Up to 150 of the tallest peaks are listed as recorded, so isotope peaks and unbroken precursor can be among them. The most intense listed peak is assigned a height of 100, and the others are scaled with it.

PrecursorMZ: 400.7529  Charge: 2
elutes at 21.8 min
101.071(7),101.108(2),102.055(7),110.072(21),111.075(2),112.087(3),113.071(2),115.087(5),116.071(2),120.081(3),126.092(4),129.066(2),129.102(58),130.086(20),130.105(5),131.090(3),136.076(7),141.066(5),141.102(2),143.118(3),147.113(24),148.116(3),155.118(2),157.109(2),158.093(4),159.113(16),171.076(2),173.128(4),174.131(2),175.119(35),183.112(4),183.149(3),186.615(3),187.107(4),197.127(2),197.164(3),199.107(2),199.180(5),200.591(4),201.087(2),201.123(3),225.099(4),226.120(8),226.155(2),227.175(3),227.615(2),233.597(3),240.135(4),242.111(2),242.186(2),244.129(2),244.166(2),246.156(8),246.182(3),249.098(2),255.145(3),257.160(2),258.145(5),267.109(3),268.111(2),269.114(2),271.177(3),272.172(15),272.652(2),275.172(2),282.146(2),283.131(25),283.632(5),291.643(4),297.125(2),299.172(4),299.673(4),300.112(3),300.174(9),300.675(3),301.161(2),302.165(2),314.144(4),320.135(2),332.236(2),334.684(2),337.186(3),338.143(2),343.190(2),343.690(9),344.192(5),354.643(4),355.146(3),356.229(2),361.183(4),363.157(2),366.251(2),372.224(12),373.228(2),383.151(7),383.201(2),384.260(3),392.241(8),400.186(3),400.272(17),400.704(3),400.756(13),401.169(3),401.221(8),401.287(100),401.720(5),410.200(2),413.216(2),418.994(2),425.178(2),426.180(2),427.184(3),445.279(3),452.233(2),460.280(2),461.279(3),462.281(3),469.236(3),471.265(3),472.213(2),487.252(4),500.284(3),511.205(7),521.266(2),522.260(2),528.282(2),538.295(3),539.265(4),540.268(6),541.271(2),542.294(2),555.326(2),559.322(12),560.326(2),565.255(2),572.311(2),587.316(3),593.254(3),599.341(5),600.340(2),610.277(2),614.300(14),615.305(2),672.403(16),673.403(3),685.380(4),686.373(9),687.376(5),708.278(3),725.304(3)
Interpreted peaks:
- 101.071: immonium Q
- 101.108: a1+
- 129.102: y1-H2O+
- 130.086: y1-NH3+
- 130.105: y1-H2O+ 13C
- 131.090: y1-NH3+ 13C
- 147.113: y1+
- 148.116: y1+ 13C
- 242.186: b2+
- 246.182: y2+
- 356.229: b3+
- 392.241: prec-NH3++
- 400.756: prec++
- 445.279: y4+
- 538.295: b5-NH3+
- 542.294: y5-NH3+
- 555.326: b5+
- 559.322: y5+
- 560.326: y5+ 13C
- 672.403: y6+
- 673.403: y6+ 13C
Peptide: KLNAQVK, near certain
Calculated monoisotopic mass: 799.4916 Da
Matched intensity: 23%
Backbone bonds with an ion: 5 of 6
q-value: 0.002
Source protein: Villin-1 (Vil1, Q62468)
Residues: 3-9

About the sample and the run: In terms of species, the sample is from Mus musculus. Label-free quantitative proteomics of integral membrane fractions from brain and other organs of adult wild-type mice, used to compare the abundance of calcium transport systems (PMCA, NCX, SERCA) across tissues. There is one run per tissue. Conditions of this sample: genotype: wild type; material: kidney; extract: integral membrane fraction (carbonate-extracted); time: adult. Digestion enzyme: trypsin.